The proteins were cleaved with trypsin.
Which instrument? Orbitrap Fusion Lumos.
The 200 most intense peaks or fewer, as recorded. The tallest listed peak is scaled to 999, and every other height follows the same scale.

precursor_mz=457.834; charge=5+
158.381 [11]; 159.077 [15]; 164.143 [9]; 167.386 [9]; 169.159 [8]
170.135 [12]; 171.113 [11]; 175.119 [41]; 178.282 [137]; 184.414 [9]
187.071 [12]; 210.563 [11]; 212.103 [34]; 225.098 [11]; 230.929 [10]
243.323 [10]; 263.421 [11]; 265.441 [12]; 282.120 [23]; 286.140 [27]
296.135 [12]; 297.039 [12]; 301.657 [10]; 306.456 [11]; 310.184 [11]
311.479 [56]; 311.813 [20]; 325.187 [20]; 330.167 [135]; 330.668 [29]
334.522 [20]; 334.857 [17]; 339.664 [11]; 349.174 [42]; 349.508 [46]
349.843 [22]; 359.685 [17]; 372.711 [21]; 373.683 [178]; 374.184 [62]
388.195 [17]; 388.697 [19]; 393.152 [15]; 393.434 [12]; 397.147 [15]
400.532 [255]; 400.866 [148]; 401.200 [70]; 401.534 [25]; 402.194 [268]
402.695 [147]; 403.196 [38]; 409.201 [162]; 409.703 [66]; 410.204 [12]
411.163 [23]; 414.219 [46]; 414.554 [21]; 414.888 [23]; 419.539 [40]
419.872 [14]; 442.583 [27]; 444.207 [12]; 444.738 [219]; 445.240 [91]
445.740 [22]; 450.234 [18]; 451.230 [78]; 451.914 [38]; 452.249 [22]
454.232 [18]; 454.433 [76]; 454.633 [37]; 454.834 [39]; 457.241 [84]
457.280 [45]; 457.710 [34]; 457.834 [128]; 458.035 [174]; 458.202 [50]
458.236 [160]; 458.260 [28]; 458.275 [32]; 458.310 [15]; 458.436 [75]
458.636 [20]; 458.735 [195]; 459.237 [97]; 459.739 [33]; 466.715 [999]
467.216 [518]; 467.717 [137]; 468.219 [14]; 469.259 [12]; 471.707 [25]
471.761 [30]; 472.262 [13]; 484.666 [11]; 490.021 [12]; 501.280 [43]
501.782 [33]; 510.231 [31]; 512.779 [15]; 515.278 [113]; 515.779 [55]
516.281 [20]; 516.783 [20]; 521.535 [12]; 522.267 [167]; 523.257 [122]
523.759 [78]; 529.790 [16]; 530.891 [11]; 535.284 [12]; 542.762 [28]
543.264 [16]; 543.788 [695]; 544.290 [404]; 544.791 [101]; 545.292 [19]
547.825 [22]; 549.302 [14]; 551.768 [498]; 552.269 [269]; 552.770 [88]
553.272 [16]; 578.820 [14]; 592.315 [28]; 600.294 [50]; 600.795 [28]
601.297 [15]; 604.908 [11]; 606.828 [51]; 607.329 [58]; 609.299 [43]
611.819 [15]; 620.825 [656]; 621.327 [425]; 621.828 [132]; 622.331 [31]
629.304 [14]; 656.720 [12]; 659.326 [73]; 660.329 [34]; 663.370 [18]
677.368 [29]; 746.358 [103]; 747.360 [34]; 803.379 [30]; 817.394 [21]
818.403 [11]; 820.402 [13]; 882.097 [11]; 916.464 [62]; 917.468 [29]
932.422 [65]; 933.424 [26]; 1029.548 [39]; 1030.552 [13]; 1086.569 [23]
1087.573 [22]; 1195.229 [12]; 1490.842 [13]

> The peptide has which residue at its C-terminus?
It is arginine (R).

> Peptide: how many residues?
22 residues in total.

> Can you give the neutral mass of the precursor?
A neutral mass of 2284.134 Da follows from (m/z − 1.00728) × 5.

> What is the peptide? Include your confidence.
1. SGHDIVHGLIGPGIDASHAFER, probability 0.99

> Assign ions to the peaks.
y1 = 175.12 | y3 = 451.23 | y4 = 522.27 | y5 = 659.33 | y5++ = 330.17 | y7 = 817.39 | y7++ = 409.20 | y8 = 932.42 | y8++ = 466.72 | y8+++ = 311.48 | y9++ = 523.26 | y9+++ = 349.17 | y10++ = 551.77 | y11++ = 600.29 | y11+++ = 400.53 | y12+++ = 419.54 | b3 = 282.12 | b4 = 397.15 | b5 = 510.23 | b6 = 609.30 | b7 = 746.36 | b7++ = 373.68 | b8 = 803.38 | b8++ = 402.19 | b9 = 916.46 | b10 = 1029.55 | b10++ = 515.28 | b11 = 1086.57 | b11++ = 543.79 | b12++ = 592.32 | b13++ = 620.83 | b13+++ = 414.22 | b14++ = 677.37 | b14+++ = 451.91 | y10-H2O++ = 542.76 | b13-H2O++ = 611.82 | precursor-H2O^5 = 454.23 | precursor-NH3^5 = 454.43 | precursor^5 = 457.83 | AS internal = 159.08 | GL internal = 171.11 | DA internal = 187.07 | GPG internal = 212.10 | SH internal = 225.10 | GID internal = 286.14 | ASH internal = 296.14 | IGPG internal = 325.19 | DASH internal = 411.16 | y8+++ iso1 = 311.81 | y5++ iso1 = 330.67 | y9+++ iso1 = 349.51 | y9+++ iso2 = 349.84 | b7++ iso1 = 374.18 | y11+++ iso1 = 400.87 | y11+++ iso2 = 401.20 | y11+++ iso3 = 401.53 | b8++ iso1 = 402.70 | b8++ iso2 = 403.20 | y7++ iso1 = 409.70 | y7++ iso2 = 410.20 | b13+++ iso1 = 414.55 | b13+++ iso2 = 414.89 | y12+++ iso1 = 419.87 | b14+++ iso1 = 452.25 | precursor-NH3^5 iso1 = 454.63 | precursor-NH3^5 iso2 = 454.83 | precursor^5 iso1 = 458.04 | precursor^5 iso2 = 458.24 | y8++ iso1 = 467.22 | y8++ iso2 = 467.72 | y8++ iso3 = 468.22 | b10++ iso1 = 515.78 | b10++ iso2 = 516.28 | b10++ iso3 = 516.78 | y9++ iso1 = 523.76 | y10-H2O++ iso1 = 543.26 | b11++ iso1 = 544.29 | b11++ iso2 = 544.79 | b11++ iso3 = 545.29 | y10++ iso1 = 552.27 | y10++ iso2 = 552.77 | y10++ iso3 = 553.27 | y11++ iso1 = 600.80 | y11++ iso2 = 601.30 | b13++ iso1 = 621.33 | b13++ iso2 = 621.83 | b13++ iso3 = 622.33 | y5 iso1 = 660.33 | b7 iso1 = 747.36 | y7 iso1 = 818.40 | b9 iso1 = 917.47 | y8 iso1 = 933.42 | b10 iso1 = 1030.55 | b11 iso1 = 1087.57

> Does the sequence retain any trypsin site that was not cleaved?
Zero missed sites.